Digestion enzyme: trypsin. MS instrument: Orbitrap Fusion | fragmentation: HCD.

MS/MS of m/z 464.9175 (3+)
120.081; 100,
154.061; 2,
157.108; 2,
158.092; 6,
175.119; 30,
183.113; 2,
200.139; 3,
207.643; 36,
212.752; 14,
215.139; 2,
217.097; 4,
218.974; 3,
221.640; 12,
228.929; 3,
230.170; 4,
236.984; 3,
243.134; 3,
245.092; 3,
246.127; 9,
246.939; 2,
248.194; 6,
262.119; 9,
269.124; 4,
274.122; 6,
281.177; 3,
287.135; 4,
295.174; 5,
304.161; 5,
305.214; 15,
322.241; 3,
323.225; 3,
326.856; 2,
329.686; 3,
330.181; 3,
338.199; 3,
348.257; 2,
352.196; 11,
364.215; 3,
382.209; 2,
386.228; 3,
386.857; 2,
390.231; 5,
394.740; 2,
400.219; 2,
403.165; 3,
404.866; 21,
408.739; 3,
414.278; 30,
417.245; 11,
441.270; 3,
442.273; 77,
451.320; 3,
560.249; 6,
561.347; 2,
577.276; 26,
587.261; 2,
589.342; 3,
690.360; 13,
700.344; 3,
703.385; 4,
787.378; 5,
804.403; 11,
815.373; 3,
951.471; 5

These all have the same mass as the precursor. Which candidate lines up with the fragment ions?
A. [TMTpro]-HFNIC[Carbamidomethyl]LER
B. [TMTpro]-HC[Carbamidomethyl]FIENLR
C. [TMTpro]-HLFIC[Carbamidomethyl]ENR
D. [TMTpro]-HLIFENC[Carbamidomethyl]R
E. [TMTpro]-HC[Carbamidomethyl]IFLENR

The answer is [TMTpro]-HFNIC[Carbamidomethyl]LER, option A.

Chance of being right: 0.99
Fragment assignments:
mz,ion
120.081,imm(F)
442.273,b1+
414.278,a1+
175.119,y1+
577.276,y4+
305.214,cleaved tag
690.360,y5+
221.640,b1++
352.196,b3++
417.245,y3+
804.403,y6+
246.127,int IC[Carbamidomethyl]-CO
262.119,int FN
274.122,int IC[Carbamidomethyl]
560.249,y4-NH3+
158.092,y1-NH3+
951.471,y7+
295.174,b2++
304.161,y2+
787.378,y6-NH3+
287.135,y2-NH3+
703.385,b3+
589.342,b2+
403.165,int C[Carbamidomethyl]LE
408.739,b4++
243.134,int LE
400.219,y3-NH3+
561.347,a2+
215.139,int LE-CO
157.108,y1-H2O+